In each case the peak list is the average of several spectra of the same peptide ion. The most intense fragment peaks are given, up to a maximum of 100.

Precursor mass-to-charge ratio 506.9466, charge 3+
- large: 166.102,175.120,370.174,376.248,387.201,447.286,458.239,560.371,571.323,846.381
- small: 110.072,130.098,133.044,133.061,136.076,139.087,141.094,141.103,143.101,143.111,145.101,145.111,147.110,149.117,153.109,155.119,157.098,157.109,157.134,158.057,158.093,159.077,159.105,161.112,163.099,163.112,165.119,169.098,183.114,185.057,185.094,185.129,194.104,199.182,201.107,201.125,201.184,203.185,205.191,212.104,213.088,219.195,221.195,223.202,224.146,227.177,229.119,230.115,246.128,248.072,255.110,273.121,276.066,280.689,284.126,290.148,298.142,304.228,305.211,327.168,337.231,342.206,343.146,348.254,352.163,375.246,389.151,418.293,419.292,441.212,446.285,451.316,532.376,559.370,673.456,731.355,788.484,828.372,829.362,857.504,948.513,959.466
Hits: {"[iTRAQ8plex]-AALIDC[Carbamidomethyl]LAPDR": 0.99}
Modifications: an iTRAQ 8-plex tag on the N-terminus and carbamidomethylation on C6; Matched intensity: 73%; Cleavages seen: 10 of 10; Protein: Outer membrane protein A (ompA, P0A910); Residues: 318-328; Species: Escherichia coli; Stretches of unproven order: none
Matched peaks: imm. C(cam) (133.044); internal AP-CO (141.103); y1-H2O+ (157.109); internal AL-CO (157.134); y1-NH3+ (158.093); internal AP (169.098); y1+ (175.120); internal PD-CO (185.094); internal AL (185.129); y3++ (194.104); internal LI-CO (199.182); internal ID-CO (201.125); internal PD (213.088); internal LI (227.177); internal ID (229.119); internal DC[Carbamidomethyl]-CO (248.072); y2-NH3+ (273.121); internal DC[Carbamidomethyl] (276.066); internal APD (284.126); y2+ (290.148); intact tag (305.211); internal LID (342.206); a1+ (348.254); y3-NH3+ (370.174); b1+ (376.248); y3+ (387.201); internal IDC[Carbamidomethyl] (389.151); a2+ (419.292); y4-NH3+ (441.212); b2+ (447.286); y4+ (458.239); a3+ (532.376); b3+ (560.371); y5+ (571.323); b4+ (673.456); y6+ (731.355); b5+ (788.484); y7-H2O+ (828.372); y7-NH3+ (829.362); y7+ (846.381); b6+ (948.513); y8+ (959.466)

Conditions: The sample analysed here came from Escherichia coli. The peptide ions were fragmented by HCD.